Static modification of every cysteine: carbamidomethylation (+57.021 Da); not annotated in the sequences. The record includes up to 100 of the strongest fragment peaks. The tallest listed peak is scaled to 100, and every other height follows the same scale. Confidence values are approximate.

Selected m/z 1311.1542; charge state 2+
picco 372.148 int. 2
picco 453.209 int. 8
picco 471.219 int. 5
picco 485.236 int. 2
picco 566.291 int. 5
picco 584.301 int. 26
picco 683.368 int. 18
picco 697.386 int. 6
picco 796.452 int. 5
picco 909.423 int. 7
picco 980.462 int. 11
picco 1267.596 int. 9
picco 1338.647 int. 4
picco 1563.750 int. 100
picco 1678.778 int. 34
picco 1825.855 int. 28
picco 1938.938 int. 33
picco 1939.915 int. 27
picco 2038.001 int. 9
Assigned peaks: y(7) at 909.423; y(8) +A at 980.462; y(11) +STV at 1267.596; y(12) +A at 1338.647; y(14) +PQ at 1563.750; y(15) +D at 1678.778; y(16) +F at 1825.855; y(17) +L at 1938.938; y(18) +V at 2038.001; b(6) at 471.219; b(7) +L at 584.301; b(8) +V at 683.368; b(9) +L at 796.452; b(6)-H2O at 453.209; b(7)-H2O at 566.291; int PQAST at 485.236
Top hit: VGGAADLVLFDPQASTVAGEQWFSR
Estimated probability: 90%
Not ruled out: nothing close
PTMs: none; Formula: C118H177N31O37; Monoisotopic mass: 2620.2922 Da; Precursor mass error: +0.6 ppm; Matched intensity: 90%; Protein: Dihydroorotase-like protein (pyrC', Q88D29); Residues: 371-395; Protein's organism: Pseudomonas putida; Residues whose order the peaks leave open: V1-D6, P12-Q13, S15-V17, G19-R25

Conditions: Material from Pseudomonas putida KT2440 was analysed. Recorded for this sample: strain: PaW85 (KT2440 isogenic); material: whole cells; genotype: rluA deletion; medium: M9 glucose + casamino acids; time: mid-log phase. Protease used: trypsin. Which instrument? LTQ Orbitrap XL.